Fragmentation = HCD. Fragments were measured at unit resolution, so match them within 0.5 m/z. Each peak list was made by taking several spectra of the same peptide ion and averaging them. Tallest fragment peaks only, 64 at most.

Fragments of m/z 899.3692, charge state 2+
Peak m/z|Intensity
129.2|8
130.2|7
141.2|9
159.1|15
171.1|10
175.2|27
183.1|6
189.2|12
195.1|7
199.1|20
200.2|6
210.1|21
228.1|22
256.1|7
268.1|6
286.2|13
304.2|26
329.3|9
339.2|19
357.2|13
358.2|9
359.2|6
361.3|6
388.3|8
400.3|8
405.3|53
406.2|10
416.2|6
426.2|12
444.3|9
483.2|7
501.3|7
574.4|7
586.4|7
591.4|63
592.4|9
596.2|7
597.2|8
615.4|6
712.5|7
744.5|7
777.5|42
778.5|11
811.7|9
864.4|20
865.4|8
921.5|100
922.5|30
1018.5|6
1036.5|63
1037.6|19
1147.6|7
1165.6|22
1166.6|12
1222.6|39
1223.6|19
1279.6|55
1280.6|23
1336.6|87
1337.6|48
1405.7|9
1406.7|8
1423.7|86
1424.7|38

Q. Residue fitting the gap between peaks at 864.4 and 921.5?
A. The step is 57.1; glycine (G) has residue mass 57.0 and matches it.

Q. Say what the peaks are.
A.
b2-H2O: 141.2
y1: 175.2
b3-H2O: 228.1
y2-H2O: 286.2
y2: 304.2
b4-H2O: 357.2
y3-NH3: 388.3
y3: 405.3
y3 iso1: 406.2
b5-H2O: 444.3
b6-H2O: 501.3
y4: 591.4
y4 iso1: 592.4
b8-H2O: 615.4
y13^2+: 712.5
b9-H2O: 744.5
y5: 777.5
y5 iso1: 778.5
y15-H2O^2+: 811.7
y6: 864.4
y6 iso1: 865.4
y7: 921.5
y7 iso1: 922.5
y8-H2O: 1018.5
y8: 1036.5
y8 iso1: 1037.6
y9-H2O: 1147.6
y9: 1165.6
y9 iso1: 1166.6
y10: 1222.6
y10 iso1: 1223.6
y11: 1279.6
y11 iso1: 1280.6
y12: 1336.6
y12 iso1: 1337.6
y13-H2O: 1405.7
y13-H2O iso1: 1406.7
y13: 1423.7
y13 iso1: 1424.7

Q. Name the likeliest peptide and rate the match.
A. GTSESGGGEDGSWWTER
Confidence: secure

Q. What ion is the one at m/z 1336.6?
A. m/z 1336.6 is y12: the last 12 residues (GGGEDGSWWTER), charge 1+.

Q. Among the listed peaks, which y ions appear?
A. y1, y2, y3, y4, y5, y6, y7, y8, y9, y10, y11, y12 and y13.